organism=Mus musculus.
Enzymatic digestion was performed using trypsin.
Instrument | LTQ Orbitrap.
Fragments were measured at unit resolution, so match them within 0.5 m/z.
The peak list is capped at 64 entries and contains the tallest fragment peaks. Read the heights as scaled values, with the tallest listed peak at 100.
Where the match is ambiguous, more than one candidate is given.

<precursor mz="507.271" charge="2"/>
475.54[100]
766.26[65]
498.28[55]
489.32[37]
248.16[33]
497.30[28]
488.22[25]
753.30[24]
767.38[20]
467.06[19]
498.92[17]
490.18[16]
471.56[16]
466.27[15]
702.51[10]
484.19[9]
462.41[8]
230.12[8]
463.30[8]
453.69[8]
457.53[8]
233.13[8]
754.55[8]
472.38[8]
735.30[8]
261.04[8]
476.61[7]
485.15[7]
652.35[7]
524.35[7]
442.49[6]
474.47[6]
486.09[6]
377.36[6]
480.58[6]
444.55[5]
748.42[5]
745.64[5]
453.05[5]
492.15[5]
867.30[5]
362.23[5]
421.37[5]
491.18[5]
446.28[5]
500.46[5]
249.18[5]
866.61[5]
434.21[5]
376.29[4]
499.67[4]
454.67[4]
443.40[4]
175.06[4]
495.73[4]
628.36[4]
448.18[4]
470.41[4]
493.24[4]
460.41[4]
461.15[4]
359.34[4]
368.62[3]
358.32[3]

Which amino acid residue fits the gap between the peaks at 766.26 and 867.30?
The spacing of 101.04 matches threonine (T), whose residue mass is 101.05.

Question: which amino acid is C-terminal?
Lysine, i.e. K.

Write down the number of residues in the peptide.
Number of residues: 8.

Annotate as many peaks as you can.
y2 at 248.16 | y5 at 652.35 | y6 at 753.30 | b2 at 261.04 | b3 at 362.23 | b6 at 766.26 | b7 at 867.30 | y2-18 at 230.12 | y6-18 at 735.30 | b6-18 at 748.42 | a2 at 233.13 | precursor-18^2+ at 498.28 | b6 M+1 at 767.38

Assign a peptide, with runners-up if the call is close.
M[Oxidation]LTKFETK
Assignment confidence: 0.99

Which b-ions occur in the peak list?
b2, b3, b6 and b7.